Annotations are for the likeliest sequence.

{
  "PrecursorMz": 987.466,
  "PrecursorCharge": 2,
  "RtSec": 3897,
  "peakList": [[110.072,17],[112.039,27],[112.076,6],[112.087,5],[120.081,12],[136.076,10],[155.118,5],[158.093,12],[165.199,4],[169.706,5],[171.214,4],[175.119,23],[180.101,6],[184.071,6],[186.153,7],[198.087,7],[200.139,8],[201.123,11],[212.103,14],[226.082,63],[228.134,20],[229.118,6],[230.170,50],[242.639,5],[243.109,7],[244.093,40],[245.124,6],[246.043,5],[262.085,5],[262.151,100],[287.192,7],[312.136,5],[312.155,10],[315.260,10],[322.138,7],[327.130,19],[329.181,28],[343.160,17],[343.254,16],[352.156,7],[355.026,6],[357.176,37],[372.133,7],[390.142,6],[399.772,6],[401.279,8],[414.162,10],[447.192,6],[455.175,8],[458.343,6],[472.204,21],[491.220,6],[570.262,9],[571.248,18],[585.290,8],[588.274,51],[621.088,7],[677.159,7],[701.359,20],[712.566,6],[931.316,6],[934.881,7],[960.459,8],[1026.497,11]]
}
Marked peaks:
  112.09 imm(R-17)
  158.09 y1-17
  175.12 y1
  200.14 int NI-28
  201.12 int ID-28
  212.10 int PN
  226.08 b2-18
  228.13 int NI
  229.12 int ID
  243.11 int NQ
  244.09 b2
  245.12 y2-17
  262.09 int M(ox)N
  262.15 y2
  327.13 int PND
  329.18 a3
  343.16 int NID
  357.18 b3
  390.14 int M(ox)NQ
  414.16 int PNDS
  447.19 int EGIM(ox)
  455.18 b4-17
  472.20 b4
  491.22 y4
  570.26 y5-18
  571.25 y5-17
  585.29 b5
  588.27 y5
  701.36 y6
  1026.50 y9-64
Interpretation: (ac)-SNIDIEGIM(ox)NQLPNDSR (prob. 0.99)
Modified residues: acetylation on the N-terminus and oxidation on M9 | Explained intensity: 66% | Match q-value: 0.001 | Source protein: Pyruvate kinase (KIW84_011328, A0A9D4YNY4) | Protein positions: 2-18 | Taxon: Pisum sativum | Residues whose order the peaks leave open: S1-N2, E6-Q11, N14-D15

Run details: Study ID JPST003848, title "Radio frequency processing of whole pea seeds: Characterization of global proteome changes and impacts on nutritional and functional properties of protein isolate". Organism of origin: Lathyrus oleraceus subsp. oleraceus. Conditions of this sample: material: seed protein isolate. The sample was digested using trypsin. Acquisition: HCD on Q Exactive.